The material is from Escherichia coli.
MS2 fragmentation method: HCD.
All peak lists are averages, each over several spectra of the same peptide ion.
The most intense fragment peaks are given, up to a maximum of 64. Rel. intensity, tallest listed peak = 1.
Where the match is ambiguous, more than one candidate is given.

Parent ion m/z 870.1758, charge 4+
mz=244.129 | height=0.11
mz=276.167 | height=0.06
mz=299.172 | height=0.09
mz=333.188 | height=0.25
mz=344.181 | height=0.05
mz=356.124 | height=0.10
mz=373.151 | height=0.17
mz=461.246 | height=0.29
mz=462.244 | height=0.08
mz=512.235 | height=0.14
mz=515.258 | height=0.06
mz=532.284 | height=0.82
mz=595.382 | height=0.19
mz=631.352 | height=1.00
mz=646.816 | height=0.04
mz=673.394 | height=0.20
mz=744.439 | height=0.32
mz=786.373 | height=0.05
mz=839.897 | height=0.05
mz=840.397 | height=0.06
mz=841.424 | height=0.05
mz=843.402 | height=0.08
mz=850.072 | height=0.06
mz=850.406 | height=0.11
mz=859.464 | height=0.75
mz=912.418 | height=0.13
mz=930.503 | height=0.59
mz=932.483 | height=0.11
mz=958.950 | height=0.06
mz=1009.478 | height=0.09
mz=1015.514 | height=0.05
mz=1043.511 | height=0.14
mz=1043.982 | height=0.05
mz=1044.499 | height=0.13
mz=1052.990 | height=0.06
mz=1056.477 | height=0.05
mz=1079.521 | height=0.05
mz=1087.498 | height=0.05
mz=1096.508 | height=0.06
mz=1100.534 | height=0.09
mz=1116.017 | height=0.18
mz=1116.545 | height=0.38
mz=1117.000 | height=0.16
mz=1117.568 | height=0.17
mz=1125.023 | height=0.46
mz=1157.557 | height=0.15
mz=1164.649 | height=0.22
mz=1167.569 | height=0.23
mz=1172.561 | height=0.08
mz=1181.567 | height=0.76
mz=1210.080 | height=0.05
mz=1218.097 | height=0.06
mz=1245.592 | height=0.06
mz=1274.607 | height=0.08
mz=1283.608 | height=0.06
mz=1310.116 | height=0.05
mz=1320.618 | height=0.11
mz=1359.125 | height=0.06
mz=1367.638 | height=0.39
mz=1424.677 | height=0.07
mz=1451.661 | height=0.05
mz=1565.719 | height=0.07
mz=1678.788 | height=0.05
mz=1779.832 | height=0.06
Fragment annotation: 276.167 -> y2+ | 333.188 -> y3+ | 461.246 -> y4+ | 532.284 -> y5+ | 631.352 -> y6+ | 744.439 -> y7+ | 859.464 -> y8+ | 930.503 -> y9+ | 1218.097 -> y23++ | 786.373 -> b8+ | 843.402 -> b9+ | 1043.511 -> b11+ | 1100.534 -> b12+ | 1157.557 -> b13+ | 1320.618 -> b14+ | 1451.661 -> b15+ | 1678.788 -> b17+ | 839.897 -> b17++ | 1779.832 -> b18+ | 958.950 -> b19++ | 1009.478 -> b20++ | 1052.990 -> b21++ | 1096.508 -> b22++ | 1125.023 -> b23++ | 1181.567 -> b24++ | 1274.607 -> b25++ | 850.072 -> b25+++ | 1310.116 -> b26++ | 1367.638 -> b27++ | 515.258 -> y5-NH3+ | 912.418 -> b10-H2O+ | 1043.982 -> b21-H2O++ | 1087.498 -> b22-H2O++ | 1116.017 -> b23-H2O++ | 1172.561 -> b24-H2O++ | 1359.125 -> b27-NH3++ | 1015.514 -> a11+ | 299.172 -> int(VAQ) | 373.151 -> int(WAD) | 462.244 -> y4+ isotope | 840.397 -> b17++ isotope | 850.406 -> b25+++ isotope | 1044.499 -> b11+ isotope
Peptide: AGTVRDDAGSLGGYMNLTHTSSGLWADIVAQGTR
Probability correct: 99%
Competing matches: n/a
Mods: none | Theoretical neutral mass: 3476.6743 Da | Intensity explained: 77% | Residues the ladder does not order: A1-A8, S10-L11, N16-L17, T33-R34